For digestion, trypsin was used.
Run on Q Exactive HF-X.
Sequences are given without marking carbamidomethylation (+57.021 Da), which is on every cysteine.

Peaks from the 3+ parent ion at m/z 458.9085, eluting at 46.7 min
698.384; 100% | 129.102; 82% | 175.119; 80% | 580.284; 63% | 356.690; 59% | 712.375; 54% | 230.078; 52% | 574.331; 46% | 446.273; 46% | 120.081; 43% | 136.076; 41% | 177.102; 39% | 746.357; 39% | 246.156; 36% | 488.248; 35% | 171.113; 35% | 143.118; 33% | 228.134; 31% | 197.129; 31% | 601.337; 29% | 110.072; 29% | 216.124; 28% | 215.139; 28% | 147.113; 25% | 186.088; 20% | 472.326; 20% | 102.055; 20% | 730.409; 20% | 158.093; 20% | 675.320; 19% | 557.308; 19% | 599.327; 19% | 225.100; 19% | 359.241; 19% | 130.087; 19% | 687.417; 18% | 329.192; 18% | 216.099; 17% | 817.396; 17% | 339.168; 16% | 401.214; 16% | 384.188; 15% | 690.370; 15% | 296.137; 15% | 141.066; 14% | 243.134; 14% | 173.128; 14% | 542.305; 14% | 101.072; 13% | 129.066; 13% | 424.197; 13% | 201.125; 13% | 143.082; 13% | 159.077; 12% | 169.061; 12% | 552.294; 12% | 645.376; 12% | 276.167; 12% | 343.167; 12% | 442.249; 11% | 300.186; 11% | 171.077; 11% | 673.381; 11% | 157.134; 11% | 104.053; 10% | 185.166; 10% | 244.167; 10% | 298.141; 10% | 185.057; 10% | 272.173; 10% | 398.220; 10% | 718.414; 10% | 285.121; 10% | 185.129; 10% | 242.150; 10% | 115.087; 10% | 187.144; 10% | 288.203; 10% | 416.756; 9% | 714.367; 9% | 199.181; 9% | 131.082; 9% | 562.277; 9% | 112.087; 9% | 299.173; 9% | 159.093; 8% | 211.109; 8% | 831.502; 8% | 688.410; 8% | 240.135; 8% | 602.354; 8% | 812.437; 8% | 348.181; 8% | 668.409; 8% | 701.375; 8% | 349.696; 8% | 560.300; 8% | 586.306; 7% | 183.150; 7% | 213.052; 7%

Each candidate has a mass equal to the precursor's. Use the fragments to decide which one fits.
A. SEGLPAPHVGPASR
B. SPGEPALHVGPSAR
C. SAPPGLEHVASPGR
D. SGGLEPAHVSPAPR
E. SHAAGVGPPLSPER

Answer: E
Matches among the b and y ions: 1 for A, 2 for B, 4 for C, 2 for D and 12 for E.

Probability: 99%
Peaks accounted for: 102.055 imm. E, 110.072 imm. H, 112.087 imm. R-NH3, 158.093 y1-NH3, 175.119 y1, 225.100 b2, 228.134 internal AGV, 296.137 b3, 299.173 internal AAGV, 339.168 b8++, 349.696 y6++, 384.188 y3-NH3, 398.220 y7++, 401.214 y3, 424.197 b5, 488.248 y4, 552.294 a7, 562.277 b7-H2O, 580.284 b7, 601.337 y5, 698.384 y6